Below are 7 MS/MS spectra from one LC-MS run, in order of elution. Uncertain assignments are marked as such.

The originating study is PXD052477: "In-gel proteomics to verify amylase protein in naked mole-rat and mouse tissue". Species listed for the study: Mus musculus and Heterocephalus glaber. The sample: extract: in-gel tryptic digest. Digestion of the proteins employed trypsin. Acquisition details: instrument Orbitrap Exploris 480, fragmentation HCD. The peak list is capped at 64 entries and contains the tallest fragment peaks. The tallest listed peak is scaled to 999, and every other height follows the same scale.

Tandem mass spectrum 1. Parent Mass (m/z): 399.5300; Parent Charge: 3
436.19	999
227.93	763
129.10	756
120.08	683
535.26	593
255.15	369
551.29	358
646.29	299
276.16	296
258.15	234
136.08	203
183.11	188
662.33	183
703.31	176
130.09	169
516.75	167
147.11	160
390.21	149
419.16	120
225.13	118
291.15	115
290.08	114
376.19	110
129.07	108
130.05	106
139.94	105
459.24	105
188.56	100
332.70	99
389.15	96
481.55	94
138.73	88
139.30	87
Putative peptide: FKGGSGQVC[Carbamidomethyl]EK
ID confidence: strong
Explained peaks: 120.08 is imm F | 129.10 is y1-H2O | 130.09 is y1-NH3 | 147.11 is y1 | 258.15 is y2-H2O | 276.16 is y2 | 290.08 is internal-C[Carbamidomethyl]E | 390.21 is b4 | 419.16 is y3-NH3 | 436.19 is y3 | 459.24 is b5-H2O | 516.75 is y10-NH3++ | 535.26 is y4 | 646.29 is y5-NH3 | 662.33 is b7 | 703.31 is y6-NH3

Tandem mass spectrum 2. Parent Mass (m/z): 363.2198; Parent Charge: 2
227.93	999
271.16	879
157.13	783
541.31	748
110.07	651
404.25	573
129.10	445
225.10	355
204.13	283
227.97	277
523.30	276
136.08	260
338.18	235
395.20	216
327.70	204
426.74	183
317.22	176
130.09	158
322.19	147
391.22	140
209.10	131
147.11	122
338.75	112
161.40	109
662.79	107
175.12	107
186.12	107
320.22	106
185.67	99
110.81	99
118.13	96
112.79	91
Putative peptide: AIHSLGK
ID confidence: very strong
Explained peaks: 110.07 is imm H | 129.10 is y1-H2O | 130.09 is y1-NH3 | 147.11 is y1 | 157.13 is a2 | 186.12 is y2-H2O | 204.13 is y2 | 225.10 is internal-HS | 271.16 is y5++ | 317.22 is y3 | 322.19 is b3 | 327.70 is y6++ | 338.18 is internal-IHS | 395.20 is internal-HSLG | 404.25 is y4 | 523.30 is y5-H2O | 541.31 is y5

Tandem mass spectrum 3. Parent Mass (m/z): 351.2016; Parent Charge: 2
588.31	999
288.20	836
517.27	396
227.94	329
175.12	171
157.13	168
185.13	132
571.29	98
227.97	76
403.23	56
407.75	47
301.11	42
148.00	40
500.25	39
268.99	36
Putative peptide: IASPASR
ID confidence: weak
Also possible: LAGDGLR [very weak]; IAGDGLR [very weak]
Explained peaks (top candidate): 157.13 is a2 | 175.12 is y1 | 185.13 is b2 | 500.25 is y5-NH3 | 517.27 is y5 | 571.29 is y6-NH3 | 588.31 is y6

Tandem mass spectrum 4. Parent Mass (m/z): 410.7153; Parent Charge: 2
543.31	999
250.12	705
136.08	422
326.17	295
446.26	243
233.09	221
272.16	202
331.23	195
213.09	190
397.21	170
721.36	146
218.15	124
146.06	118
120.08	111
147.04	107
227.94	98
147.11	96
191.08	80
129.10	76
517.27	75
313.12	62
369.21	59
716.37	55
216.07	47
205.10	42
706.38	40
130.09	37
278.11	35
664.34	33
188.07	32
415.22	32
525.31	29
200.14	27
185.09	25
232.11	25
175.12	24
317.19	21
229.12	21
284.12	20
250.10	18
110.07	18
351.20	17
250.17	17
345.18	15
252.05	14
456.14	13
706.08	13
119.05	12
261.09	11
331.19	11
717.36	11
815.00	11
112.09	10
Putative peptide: NYPDLAK
ID confidence: very strong
Explained peaks: 129.10 is y1-H2O | 130.09 is y1-NH3 | 136.08 is imm Y | 147.11 is y1 | 185.09 is internal-PD-CO | 200.14 is y2-H2O | 213.09 is internal-PD | 218.15 is y2 | 229.12 is internal-DL | 250.12 is a2 | 261.09 is b2-NH3 | 272.16 is y5++ | 278.11 is b2 | 326.17 is internal-PDL | 331.23 is y3 | 345.18 is y6-NH3++ | 397.21 is internal-PDLA | 446.26 is y4 | 543.31 is y5 | 706.38 is y6

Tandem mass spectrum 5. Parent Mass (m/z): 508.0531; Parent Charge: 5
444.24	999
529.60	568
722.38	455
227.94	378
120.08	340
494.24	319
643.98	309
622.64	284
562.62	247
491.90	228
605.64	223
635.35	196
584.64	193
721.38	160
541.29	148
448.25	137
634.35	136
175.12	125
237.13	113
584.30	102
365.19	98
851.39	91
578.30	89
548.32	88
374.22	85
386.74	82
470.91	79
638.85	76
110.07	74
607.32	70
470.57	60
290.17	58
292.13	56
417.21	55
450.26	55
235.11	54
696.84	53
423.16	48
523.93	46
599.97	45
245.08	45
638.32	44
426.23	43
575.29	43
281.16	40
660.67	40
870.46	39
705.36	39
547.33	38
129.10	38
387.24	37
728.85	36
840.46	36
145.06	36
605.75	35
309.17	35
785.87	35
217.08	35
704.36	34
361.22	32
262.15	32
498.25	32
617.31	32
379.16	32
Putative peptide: VHQEIDEVIGQGRRPEM[Oxidation]GDQAR
ID confidence: strong
Explained peaks: 110.07 is imm H | 175.12 is y1 | 237.13 is b2 | 365.19 is b3 | 374.22 is y3 | 491.90 is y13+++ | 494.24 is b4 | 529.60 is y14+++ | 562.62 is y15+++ | 605.64 is y16+++ | 607.32 is b5 | 643.98 is y17+++ | 728.85 is y13-NH3++ | 851.39 is b7

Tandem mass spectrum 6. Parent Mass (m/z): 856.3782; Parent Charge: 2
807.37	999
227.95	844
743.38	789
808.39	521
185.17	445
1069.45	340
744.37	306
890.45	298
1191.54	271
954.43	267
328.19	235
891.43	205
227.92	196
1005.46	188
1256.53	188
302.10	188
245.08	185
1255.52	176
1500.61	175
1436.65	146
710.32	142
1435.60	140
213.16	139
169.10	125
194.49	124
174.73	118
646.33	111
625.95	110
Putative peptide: no reliable match

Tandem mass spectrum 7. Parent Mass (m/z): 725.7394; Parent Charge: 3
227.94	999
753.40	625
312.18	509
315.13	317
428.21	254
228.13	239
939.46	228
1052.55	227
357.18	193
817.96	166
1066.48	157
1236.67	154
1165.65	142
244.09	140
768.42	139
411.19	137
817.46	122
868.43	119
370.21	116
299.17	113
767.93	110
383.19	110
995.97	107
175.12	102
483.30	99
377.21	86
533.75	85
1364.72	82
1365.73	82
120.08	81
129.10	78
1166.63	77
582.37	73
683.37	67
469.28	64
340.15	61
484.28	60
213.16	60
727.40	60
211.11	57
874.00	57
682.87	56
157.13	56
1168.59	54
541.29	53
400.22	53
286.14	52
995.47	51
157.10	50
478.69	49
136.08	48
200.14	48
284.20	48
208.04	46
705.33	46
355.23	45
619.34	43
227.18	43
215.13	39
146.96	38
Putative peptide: no peptide assigned
Seems to contain ions of: INEAIVAVQAIIADPKTDHR, charge 3, m/z 725.40; its peaks: 175.12 is y1 | 228.13 is b2 | 312.18 is y2 | 357.18 is b3 | 428.21 is b4 | 753.40 is y6 | 868.43 is y7 | 939.46 is y8 | 1052.55 is y9 | 1236.67 is y11 | 1364.72 is y12